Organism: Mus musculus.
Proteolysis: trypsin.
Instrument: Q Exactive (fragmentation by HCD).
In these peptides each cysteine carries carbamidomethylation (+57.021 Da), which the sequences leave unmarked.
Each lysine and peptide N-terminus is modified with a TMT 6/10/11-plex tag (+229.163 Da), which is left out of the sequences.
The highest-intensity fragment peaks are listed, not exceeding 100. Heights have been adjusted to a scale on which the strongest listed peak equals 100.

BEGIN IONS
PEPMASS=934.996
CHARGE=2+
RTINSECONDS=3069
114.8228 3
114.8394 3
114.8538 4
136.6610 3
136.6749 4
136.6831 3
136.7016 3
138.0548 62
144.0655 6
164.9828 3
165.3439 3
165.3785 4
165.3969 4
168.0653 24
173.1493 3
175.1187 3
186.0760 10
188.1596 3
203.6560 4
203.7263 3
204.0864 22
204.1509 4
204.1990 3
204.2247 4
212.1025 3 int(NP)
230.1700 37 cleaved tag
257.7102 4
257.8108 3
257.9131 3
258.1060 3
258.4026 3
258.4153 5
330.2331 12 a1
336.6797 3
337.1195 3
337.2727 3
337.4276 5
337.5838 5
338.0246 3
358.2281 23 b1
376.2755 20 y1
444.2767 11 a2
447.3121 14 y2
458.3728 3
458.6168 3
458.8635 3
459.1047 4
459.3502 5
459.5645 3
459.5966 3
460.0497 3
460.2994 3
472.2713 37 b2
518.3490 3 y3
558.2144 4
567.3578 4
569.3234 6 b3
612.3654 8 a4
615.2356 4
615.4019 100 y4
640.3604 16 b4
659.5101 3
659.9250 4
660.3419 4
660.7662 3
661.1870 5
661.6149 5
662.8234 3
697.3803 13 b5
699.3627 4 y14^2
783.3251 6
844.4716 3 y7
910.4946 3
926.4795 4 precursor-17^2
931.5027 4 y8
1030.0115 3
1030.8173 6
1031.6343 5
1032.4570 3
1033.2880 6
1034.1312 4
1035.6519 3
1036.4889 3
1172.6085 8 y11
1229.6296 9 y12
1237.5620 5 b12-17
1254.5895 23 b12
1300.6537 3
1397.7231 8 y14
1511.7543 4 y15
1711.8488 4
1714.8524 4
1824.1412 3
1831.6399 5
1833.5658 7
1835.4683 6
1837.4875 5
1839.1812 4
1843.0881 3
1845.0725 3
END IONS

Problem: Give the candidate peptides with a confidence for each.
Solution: QNPAGPGSSGGDPAAK
Probability: 0.99

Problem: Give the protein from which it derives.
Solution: PRKC apoptosis WT1 regulator protein (Pawr, Q925B0), residues 31 to 46.

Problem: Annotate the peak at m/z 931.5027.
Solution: The peak at m/z 931.5027 is assigned to y8, which represents the last 8 residues (SGGDPAAK), charge 1+.

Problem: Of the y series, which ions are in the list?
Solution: y1, y2, y3, y4, y7, y8, y11, y12, y14 and y15.

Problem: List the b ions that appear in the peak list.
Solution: b1, b2, b3, b4, b5 and b12.